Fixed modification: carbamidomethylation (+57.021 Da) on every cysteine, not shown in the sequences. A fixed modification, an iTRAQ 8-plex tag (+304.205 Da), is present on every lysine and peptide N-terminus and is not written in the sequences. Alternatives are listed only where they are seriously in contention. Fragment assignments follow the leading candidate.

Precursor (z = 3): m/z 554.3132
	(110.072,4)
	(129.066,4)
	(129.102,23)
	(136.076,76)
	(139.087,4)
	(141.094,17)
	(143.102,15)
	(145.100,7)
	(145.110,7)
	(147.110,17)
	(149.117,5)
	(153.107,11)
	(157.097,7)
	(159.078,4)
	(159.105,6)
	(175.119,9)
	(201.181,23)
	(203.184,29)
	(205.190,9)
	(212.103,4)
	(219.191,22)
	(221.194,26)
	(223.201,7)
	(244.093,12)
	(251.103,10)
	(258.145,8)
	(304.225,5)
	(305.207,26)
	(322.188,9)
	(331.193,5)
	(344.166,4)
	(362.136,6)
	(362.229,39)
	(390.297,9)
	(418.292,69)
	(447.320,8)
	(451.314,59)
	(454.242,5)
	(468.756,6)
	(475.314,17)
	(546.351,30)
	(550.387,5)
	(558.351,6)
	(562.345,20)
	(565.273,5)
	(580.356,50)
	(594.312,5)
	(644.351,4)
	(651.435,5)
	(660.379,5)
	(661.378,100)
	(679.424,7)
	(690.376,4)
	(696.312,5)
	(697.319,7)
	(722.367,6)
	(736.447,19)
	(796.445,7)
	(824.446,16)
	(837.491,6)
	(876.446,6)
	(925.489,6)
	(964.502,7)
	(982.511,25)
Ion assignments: 451.314 (y1); 580.356 (y2); 679.424 (y3); 736.447 (y4); 837.491 (y5); 418.292 (b1); 546.351 (b2); 661.378 (b3); 824.446 (b4); 925.489 (b5); 982.511 (b6); 562.345 (y2-H2O); 644.351 (b3-NH3); 964.502 (b6-H2O); 390.297 (a1); 796.445 (a4); 129.102 (internal GV-CO); 157.097 (internal GV); 244.093 (internal QD); 258.145 (internal TGV); 136.076 (imm. Y)
Match: LQDYTGVEK
Confidence: confident
PTMs: only the fixed ones; Chemical formula: C60[13C]14H121N17[15N]2O23; Monoisotopic mass: 1659.9293 Da; Error: -6.9 ppm; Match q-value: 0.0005; Observed mass: 1659.918 Da; Order not shown by the fragments: none

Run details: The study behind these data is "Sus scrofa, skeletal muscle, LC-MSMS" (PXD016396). In terms of species, the sample is from Sus scrofa domesticus. Recorded for this sample: run type: fraction series; strain: Duroc x Landrace x Large White crossbred; material: longissimus dorsi skeletal muscle; multiplexed diets: control (1.31% lysine), lysine deficiency (0.83% lysine), lysine rescue, pooled reference; fraction: 10. Digestion was done with trypsin. How were the spectra acquired? On Orbitrap Fusion, using HCD.